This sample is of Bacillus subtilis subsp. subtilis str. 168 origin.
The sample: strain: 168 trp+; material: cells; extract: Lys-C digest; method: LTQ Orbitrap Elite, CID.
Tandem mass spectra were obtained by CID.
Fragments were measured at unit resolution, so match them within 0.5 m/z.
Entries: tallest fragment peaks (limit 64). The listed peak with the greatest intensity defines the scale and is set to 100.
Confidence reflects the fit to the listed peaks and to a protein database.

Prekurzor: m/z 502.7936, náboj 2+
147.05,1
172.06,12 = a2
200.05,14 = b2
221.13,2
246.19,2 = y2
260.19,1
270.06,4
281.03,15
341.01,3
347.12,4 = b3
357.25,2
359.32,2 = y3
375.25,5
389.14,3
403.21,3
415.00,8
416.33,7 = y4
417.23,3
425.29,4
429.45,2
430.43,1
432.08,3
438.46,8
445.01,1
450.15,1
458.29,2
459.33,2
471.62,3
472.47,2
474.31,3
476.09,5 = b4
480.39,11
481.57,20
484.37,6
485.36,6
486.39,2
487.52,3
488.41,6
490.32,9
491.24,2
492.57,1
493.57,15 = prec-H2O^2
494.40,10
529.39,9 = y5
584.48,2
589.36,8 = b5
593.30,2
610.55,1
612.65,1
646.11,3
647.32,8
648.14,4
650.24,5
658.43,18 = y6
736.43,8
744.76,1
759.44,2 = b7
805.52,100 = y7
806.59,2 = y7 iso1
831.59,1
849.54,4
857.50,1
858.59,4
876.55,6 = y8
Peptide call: [+57.0215]-AAFEIGLVK (0.80)